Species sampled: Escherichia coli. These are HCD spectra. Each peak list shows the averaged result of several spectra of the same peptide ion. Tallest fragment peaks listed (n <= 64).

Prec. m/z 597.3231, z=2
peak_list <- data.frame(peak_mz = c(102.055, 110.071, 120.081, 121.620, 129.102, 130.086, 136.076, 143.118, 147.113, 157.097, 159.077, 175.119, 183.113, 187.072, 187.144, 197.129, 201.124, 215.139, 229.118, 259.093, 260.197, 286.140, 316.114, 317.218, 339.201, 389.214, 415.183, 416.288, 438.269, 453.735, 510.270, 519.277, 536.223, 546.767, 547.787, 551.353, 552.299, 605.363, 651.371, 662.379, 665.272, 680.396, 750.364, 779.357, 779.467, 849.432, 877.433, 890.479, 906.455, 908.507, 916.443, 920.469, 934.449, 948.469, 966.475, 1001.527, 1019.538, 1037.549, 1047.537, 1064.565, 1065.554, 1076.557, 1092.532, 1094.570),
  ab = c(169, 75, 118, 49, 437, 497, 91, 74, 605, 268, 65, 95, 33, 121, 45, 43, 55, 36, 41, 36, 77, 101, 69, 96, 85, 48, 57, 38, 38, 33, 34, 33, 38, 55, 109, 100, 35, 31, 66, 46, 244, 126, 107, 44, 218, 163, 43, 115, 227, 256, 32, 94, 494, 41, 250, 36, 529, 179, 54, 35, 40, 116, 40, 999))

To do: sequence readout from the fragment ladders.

The precursor has m/z 597.3231 and charge 2+, which gives a neutral mass of 1192.632 Da.

Start at 19.018 (water plus a proton) and follow the y series from the C-terminus:
y1 147.113: +128.095 = K
y2 260.197: +113.084 = L/I
y3 317.218: +57.021 = G
y4 416.288: +99.070 = V
y6 680.396: +264.108 = a gap that may be T + Y (this step gives no order)
y7 779.467: +99.071 = V
y8 908.507: +129.040 = E
y9 1037.549: +129.042 = E
y10 1094.570: +57.021 = G
Remainder from the last y ion to MH+: 99.07 = V

b series (read from the N-terminus; start 1.007, a proton):
b ion 157.097: +156.090 = a gap that may be R, or G + V (this step gives no order)
b ion 286.140: +129.043 = E
b ion 415.183: +129.043 = E
b ion 665.272: +250.089 = a gap that may be C + F, or S + Y (this step gives no order)
b ion 877.433: +212.161 = a gap that may be L/I + V (this step gives no order)
b ion 934.449: +57.016 = G
b ion 1047.537: +113.088 = L/I
Last b -> MH+ - H2O (whole peptide): 128.09 = K

Joining the ladders at b 665.272 and y 680.396: 151.02 = E(+21.98)
Joining the ladders at b 665.272 and y 416.288: 113.09 = L/I

Peptide matched to the spectrum: VGEEVE(na)IVGIK, computed mass 1192.632 Da. The masses do not tell L from I, so that choice is not read from the ladders.

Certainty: 99%
What each peak is:
mz,ion
102.055,E immonium
129.102,a2
130.086,y1-NH3
147.113,y1
157.097,b2
159.077,int GE-CO
187.072,int GE
201.124,int EV-CO
229.118,int EV
259.093,int EE
260.197,y2
286.140,b3
316.114,int GEE
317.218,y3
415.183,b4
416.288,y4
510.270,y9-H2O++
519.277,y9++
547.787,y10++
662.379,y6-H2O
665.272,b6
680.396,y6
779.467,y7
849.432,a8
877.433,b8
906.455,a9
908.507,y8
916.443,b9-H2O
934.449,b9
1019.538,y9-H2O
1037.549,y9
1047.537,b10
1076.557,y10-H2O
1094.570,y10